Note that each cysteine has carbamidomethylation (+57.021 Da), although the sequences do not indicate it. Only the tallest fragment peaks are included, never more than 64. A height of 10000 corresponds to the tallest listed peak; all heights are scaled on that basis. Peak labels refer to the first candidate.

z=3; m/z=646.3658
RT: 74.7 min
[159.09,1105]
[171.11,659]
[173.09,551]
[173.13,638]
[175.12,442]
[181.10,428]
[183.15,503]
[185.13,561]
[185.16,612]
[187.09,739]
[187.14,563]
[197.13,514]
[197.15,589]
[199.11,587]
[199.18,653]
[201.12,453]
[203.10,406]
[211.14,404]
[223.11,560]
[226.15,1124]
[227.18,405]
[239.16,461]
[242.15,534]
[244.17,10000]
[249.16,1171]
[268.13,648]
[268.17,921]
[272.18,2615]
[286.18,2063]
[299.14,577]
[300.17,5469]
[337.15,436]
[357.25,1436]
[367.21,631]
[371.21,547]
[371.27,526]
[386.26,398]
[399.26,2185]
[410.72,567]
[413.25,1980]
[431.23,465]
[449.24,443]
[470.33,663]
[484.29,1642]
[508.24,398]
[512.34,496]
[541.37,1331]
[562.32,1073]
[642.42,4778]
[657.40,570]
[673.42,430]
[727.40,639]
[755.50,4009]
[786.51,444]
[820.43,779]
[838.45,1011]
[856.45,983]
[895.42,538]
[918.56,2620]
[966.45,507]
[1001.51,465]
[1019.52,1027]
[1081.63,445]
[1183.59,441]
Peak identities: 244.17 y2+, 357.25 y3+, 470.33 y4+, 541.37 y5+, 642.42 y6+, 755.50 y7+, 918.56 y8+, 1081.63 y9+, 727.40 y13++, 300.17 b2+, 413.25 b3+, 484.29 b4+, 856.45 b8+, 1019.52 b9+, 226.15 y2-H2O+, 838.45 b8-H2O+, 1001.51 b9-H2O+, 272.18 a2+, 171.11 internal PT-CO, 173.09 internal TA, 181.10 internal PT-H2O, 183.15 internal IP-CO, 185.13 internal IA, 199.11 internal PT, 199.18 internal LI-CO, 211.14 internal IP, 227.18 internal LI, 268.17 internal LTA-H2O, 286.18 internal LTA, 371.21 internal WIA, 399.26 internal LTAL, 449.24 internal YLTA, 159.09 imm. W
Call: IWIAPTSSYYLTALIPK, almost certain, 99%
Monoisotopic mass: 1936.0710 Da | Intensity explained: 75% | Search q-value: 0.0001 | Source protein: Xaa-Pro aminopeptidase ApepP (ApepP, Q9VJG0) | Order not fixed by the main ion series: I1-W2, P5-S8, P16-K17

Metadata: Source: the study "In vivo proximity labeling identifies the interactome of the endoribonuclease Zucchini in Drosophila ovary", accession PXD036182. The sample was taken from Drosophila melanogaster. The proteins were cleaved with trypsin. Fragmentation: HCD; instrument: Orbitrap Eclipse.